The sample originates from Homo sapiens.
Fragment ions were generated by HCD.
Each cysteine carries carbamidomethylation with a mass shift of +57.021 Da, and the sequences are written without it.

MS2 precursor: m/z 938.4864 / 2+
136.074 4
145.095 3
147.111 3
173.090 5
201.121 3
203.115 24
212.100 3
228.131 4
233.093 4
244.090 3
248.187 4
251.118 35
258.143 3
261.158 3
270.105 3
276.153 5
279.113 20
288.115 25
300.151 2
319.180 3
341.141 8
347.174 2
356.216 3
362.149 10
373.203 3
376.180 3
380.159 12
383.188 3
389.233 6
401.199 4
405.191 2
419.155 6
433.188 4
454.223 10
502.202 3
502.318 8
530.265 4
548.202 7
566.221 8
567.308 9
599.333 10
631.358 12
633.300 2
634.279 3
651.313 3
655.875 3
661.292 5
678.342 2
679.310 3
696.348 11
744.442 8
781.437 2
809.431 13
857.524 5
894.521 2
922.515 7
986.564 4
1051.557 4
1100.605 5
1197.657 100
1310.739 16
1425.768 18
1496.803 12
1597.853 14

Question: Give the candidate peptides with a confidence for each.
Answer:
#1 FMTADLPNELIELLEK (99%)

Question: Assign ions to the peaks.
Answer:
145.095  int TA-28
147.111  y(1)
173.090  int TA
212.100  int PN
233.093  int MT
244.090  int NE
251.118  a(2)
258.143  y(2)-18
270.105  int TAD-18
276.153  y(2)
279.113  b(2)
288.115  int TAD
300.151  int ADL
341.141  int PNE
356.216  int ELI
362.149  b(3)-18
380.159  b(3)
389.233  y(3)
401.199  int TADL
419.155  int MTAD
433.188  b(4)-18
454.223  int LPNE
502.318  y(4)
566.221  b(5)
567.308  int PNELI
599.333  y(10)(2+)
631.358  y(5)
651.313  a(6)
655.875  y(11)(2+)
661.292  b(6)-18
679.310  b(6)
696.348  int PNELIE
744.442  y(6)
857.524  y(7)
986.564  y(8)
1100.605  y(9)
1197.657  y(10)
1310.739  y(11)
1425.768  y(12)
1496.803  y(13)
1597.853  y(14)